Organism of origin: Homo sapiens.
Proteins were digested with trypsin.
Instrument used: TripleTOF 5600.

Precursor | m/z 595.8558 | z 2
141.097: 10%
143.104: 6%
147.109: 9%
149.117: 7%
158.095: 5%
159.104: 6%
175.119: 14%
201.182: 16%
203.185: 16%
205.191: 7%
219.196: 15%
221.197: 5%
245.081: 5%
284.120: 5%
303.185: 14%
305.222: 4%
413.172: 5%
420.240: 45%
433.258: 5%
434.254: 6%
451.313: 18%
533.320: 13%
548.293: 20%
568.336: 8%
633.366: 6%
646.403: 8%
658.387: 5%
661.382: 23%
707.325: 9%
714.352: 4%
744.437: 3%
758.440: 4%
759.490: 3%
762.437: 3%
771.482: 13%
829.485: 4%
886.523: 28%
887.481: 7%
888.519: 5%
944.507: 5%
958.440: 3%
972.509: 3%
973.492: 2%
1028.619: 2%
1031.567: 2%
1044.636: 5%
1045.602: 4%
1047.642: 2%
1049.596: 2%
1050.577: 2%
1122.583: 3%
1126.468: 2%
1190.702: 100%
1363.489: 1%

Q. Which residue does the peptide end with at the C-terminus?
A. R, that is, arginine.

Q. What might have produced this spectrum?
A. [iTRAQ8plex]-DLIIEQR - high

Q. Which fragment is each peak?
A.
| m/z | ion |
|---|---|
| 1190.70 | prec |
| 420.24 | b_1 |
| 175.12 | y_1 |
| 533.32 | b_2 |
| 771.48 | y_6 |
| 646.40 | b_3 |
| 658.39 | y_5 |
| 158.10 | y_1-NH3 |
| 888.52 | b_5 |
| 759.49 | b_4 |

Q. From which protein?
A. Vigilin (HDLBP, Q00341), residues 511 to 517.

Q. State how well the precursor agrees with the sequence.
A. With a calculated m/z of 595.8559, the error comes to -0.2 ppm.

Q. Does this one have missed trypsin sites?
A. No missed cleavages.

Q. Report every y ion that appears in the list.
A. y1, y5 and y6.